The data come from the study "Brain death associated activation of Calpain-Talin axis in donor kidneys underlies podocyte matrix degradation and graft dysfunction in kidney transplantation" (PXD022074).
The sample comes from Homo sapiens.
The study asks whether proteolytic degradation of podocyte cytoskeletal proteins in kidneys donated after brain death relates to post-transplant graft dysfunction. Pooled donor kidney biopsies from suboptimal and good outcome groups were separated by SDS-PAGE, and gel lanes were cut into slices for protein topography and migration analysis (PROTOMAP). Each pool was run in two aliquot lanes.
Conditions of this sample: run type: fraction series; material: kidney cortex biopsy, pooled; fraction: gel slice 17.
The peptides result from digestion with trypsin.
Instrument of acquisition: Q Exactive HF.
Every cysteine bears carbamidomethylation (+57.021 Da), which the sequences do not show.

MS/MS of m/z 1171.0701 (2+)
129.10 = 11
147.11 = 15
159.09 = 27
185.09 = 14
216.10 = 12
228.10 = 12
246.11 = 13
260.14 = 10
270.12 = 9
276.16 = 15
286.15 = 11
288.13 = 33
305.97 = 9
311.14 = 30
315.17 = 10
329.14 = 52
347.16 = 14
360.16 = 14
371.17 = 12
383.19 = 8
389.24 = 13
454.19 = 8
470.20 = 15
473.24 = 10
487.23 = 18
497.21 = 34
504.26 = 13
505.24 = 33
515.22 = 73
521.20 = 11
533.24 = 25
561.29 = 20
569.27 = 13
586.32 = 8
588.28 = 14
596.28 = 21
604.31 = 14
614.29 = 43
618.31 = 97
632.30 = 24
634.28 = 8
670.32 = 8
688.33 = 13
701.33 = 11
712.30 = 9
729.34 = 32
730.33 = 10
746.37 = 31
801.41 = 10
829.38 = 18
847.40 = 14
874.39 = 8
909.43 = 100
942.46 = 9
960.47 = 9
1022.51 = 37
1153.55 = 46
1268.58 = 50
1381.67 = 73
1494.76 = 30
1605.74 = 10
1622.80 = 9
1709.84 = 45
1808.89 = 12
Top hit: SGTTWVSQILDMIYQGGDLEK
Est. probability: 0.99
Modifications: none | Calculated mass: 2340.1308 Da | Precursor error: -2.2 ppm | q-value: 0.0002
Annotated peaks:
129.10 = 11 [y1-H2O]
147.11 = 15 [y1]
159.09 = 27 [immonium W]
185.09 = 14 [?]
216.10 = 12 [int. SQ]
228.10 = 12 [b3-H2O]
246.11 = 13 [b3]
260.14 = 10 [int. TW-CO]
270.12 = 9 [int. TW-H2O]
276.16 = 15 [y2]
286.15 = 11 [int. WV]
288.13 = 33 [int. TW]
305.97 = 9 [?]
311.14 = 30 [?]
315.17 = 10 [int. VSQ]
329.14 = 52 [b4-H2O]
347.16 = 14 [b4]
360.16 = 14 [int. LDM]
371.17 = 12 [?]
383.19 = 8 [?]
389.24 = 13 [y3]
454.19 = 8 [?]
470.20 = 15 [?]
473.24 = 10 [int. ILDM]
487.23 = 18 [y4-NH3]
497.21 = 34 [?]
504.26 = 13 [y4]
505.24 = 33 [a5]
515.22 = 73 [b5-H2O]
521.20 = 11 [?]
533.24 = 25 [b5]
561.29 = 20 [y5]
569.27 = 13 [?]
586.32 = 8 [?]
588.28 = 14 [?]
596.28 = 21 [?]
604.31 = 14 [a6]
614.29 = 43 [b6-H2O]
618.31 = 97 [y6]
632.30 = 24 [b6]
634.28 = 8 [?]
670.32 = 8 [?]
688.33 = 13 [?]
701.33 = 11 [b7-H2O]
712.30 = 9 [?]
729.34 = 32 [y7-NH3]
730.33 = 10 [?]
746.37 = 31 [y7]
801.41 = 10 [?]
829.38 = 18 [b8-H2O]
847.40 = 14 [b8]
874.39 = 8 [?]
909.43 = 100 [y8]
942.46 = 9 [b9-H2O]
960.47 = 9 [b9]
1022.51 = 37 [y9]
1153.55 = 46 [y10]
1268.58 = 50 [y11]
1381.67 = 73 [y12]
1494.76 = 30 [y13]
1605.74 = 10 [?]
1622.80 = 9 [y14]
1709.84 = 45 [y15]
1808.89 = 12 [y16]